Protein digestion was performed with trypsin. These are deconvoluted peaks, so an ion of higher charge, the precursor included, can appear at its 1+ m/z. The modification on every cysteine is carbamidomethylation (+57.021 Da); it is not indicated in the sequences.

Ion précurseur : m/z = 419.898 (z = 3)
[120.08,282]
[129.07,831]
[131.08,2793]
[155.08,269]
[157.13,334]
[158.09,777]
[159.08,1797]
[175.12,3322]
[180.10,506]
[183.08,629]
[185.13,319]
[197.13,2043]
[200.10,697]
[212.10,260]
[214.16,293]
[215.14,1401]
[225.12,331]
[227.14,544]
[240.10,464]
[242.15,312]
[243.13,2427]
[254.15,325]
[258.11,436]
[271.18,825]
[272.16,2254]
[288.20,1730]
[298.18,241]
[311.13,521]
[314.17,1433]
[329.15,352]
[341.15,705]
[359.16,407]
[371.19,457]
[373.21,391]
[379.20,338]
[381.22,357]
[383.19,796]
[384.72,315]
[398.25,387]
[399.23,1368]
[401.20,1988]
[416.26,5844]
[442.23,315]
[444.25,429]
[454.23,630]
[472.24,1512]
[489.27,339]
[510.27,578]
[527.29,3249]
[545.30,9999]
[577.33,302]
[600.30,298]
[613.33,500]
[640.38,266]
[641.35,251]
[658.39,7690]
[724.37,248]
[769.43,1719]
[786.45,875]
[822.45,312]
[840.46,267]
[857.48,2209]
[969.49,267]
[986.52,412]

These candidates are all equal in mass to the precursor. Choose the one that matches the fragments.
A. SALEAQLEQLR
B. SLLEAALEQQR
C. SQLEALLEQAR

SALEAQLEQLR, option A.

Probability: 99%
Explained peaks: {"y1+": 175.12, "y2+": 288.20, "y3+": 416.26, "y4+": 545.30, "y5+": 658.39, "y6+": 786.45, "y7+": 857.48, "y8+": 986.52, "b2+": 159.08, "b3+": 272.16, "b4+": 401.20, "b5+": 472.24, "b6+": 600.30, "y1-NH3+": 158.09, "y2-NH3+": 271.18, "y3-H2O+": 398.25, "y3-NH3+": 399.23, "y4-H2O+": 527.29, "y5-H2O+": 640.38, "y6-NH3+": 769.43, "y6-H2O++": 384.72, "y7-NH3+": 840.46, "y8-NH3+": 969.49, "b3-H2O+": 254.15, "b4-H2O+": 383.19, "b5-H2O+": 454.23, "a2+": 131.08, "a4+": 373.21, "a5+": 444.25, "AL-CO internal": 157.13, "AL internal": 185.13, "AQ internal": 200.10, "QL-CO internal": 214.16, "LE-CO internal": 215.14, "LE-H2O internal": 225.12, "EQ-H2O internal": 240.10, "QL internal": 242.15, "LE internal": 243.13, "EQ internal": 258.11, "EAQ-H2O internal": 311.13, "ALE internal": 314.17, "EAQ internal": 329.15, "QLE internal": 371.19, "LEAQ internal": 442.23}